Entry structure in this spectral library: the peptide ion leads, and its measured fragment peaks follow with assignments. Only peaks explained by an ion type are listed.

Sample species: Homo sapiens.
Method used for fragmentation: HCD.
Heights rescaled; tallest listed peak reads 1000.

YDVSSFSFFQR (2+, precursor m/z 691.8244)
[120.082, 64] (F immonium)
[136.076, 453] (Y immonium)
[158.093, 13] (y1-NH3)
[159.114, 32] (int. VS-CO)
[175.120, 121] (y1)
[187.109, 119] (int. VS)
[207.114, 68] (int. SF-CO)
[215.104, 29] (int. DV)
[235.109, 31] (int. SF)
[251.104, 312] (a2)
[276.136, 22] (int. FQ)
[279.099, 844] (b2)
[284.125, 23] (int. DVS-H2O)
[286.152, 33] (y2-NH3)
[302.136, 42] (int. DVS)
[303.178, 62] (y2)
[350.173, 26] (a3)
[360.159, 14] (b3-H2O)
[378.167, 116] (b3)
[433.223, 41] (y3-NH3)
[447.191, 44] (b4-H2O)
[450.248, 130] (y3)
[450.723, 56] (y7-H2O^2)
[465.200, 52] (b4)
[534.226, 18] (b5-H2O)
[597.317, 154] (y4)
[666.341, 25] (y5-H2O)
[684.350, 425] (y5)
[813.403, 14] (y6-H2O)
[814.398, 19] (y6-NH3)
[831.418, 402] (y6)
[900.435, 31] (y7-H2O)
[918.450, 552] (y7)
[987.477, 61] (y8-H2O)
[1005.484, 1000] (y8)
[1086.547, 23] (y9-H2O)
[1104.553, 290] (y9)
[1219.583, 132] (y10)
Confidence: confident, 99%